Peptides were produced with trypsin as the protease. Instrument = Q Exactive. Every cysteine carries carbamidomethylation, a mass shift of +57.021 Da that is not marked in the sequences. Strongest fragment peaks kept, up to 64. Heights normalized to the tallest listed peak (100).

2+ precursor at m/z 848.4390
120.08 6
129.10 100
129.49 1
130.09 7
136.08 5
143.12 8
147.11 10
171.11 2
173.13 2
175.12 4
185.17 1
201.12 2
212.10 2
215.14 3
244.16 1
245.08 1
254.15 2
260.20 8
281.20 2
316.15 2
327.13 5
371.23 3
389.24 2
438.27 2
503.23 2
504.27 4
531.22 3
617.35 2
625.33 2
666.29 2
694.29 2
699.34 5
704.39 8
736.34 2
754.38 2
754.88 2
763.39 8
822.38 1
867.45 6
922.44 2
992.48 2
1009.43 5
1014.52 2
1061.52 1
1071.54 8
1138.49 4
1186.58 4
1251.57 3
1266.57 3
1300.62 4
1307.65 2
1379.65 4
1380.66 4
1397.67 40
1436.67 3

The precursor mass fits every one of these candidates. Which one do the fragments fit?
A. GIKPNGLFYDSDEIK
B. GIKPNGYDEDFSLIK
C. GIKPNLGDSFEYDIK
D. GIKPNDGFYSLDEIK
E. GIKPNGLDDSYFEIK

D, that is, GIKPNDGFYSLDEIK. Matches among the b and y ions: 12 for A, 9 for B, 9 for C, 19 for D and 11 for E.

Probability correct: 99%
Fragment assignments:
* 147.11 = y1
* 260.20 = y2
* 389.24 = y3
* 504.27 = y4
* 617.35 = y5
* 704.39 = y6
* 867.45 = y7
* 1014.52 = y8
* 1071.54 = y9
* 1186.58 = y10
* 1300.62 = y11
* 1397.67 = y12
* 699.34 = y12++
* 763.39 = y13++
* 171.11 = b2
* 625.33 = b6
* 992.48 = b9
* 1307.65 = b12
* 1436.67 = b13
* 129.10 = y1-H2O
* 130.09 = y1-NH3
* 371.23 = y3-H2O
* 1379.65 = y12-H2O
* 1380.66 = y12-NH3
* 754.38 = y13-H2O++
* 754.88 = y13-NH3++
* 281.20 = b3-H2O
* 1061.52 = b10-H2O
* 143.12 = a2
* 173.13 = internal SL-CO
* 201.12 = internal SL
* 212.10 = internal PN
* 316.15 = internal SLD
* 327.13 = internal PND
* 694.29 = internal PNDGFY
* 120.08 = immonium F
* 136.08 = immonium Y